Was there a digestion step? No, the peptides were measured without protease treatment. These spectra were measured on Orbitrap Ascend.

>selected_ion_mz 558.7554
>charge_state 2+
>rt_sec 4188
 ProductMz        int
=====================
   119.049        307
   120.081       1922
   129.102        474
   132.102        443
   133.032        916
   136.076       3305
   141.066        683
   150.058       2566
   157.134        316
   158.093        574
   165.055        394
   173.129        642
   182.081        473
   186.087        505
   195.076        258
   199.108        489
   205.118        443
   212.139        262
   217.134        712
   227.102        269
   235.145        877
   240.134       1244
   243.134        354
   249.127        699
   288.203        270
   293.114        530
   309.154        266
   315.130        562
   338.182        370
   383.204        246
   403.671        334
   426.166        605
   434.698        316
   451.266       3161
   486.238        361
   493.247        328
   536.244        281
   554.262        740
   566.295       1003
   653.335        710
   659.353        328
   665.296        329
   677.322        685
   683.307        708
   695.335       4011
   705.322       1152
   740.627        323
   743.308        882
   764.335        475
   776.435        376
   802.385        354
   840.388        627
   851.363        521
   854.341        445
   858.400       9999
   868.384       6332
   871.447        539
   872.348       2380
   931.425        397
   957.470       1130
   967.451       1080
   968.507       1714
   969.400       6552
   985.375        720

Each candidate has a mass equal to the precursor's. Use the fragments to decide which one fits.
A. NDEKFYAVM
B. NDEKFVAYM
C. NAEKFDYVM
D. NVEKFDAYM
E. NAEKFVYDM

C
How many b and y ions match? 5 for A, 2 for B, 10 for C, 2 for D and 6 for E.

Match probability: 99%
Peak annotations: 868.384 is b7 | 136.076 is immonium Y | 150.058 is y1 | 120.081 is immonium F | 705.322 is b6 | 967.451 is b8 | 554.262 is int. KFDY | 249.127 is y2 | 677.322 is a6 | 840.388 is a7 | 426.166 is int. FDY | 158.093 is a2 | 315.130 is b3 | 851.363 is b7-NH3 | 186.087 is b2 | 931.425 is y7 | 802.385 is y6 | 434.698 is b7(2+)
Likely interfering peptide: GTVYEDLRY (2+, m/z 558.27): 182.081 is y1 | 338.182 is y2 | 451.266 is y3 | 566.295 is y4 | 695.335 is y5 | 858.400 is y6 | 957.470 is y7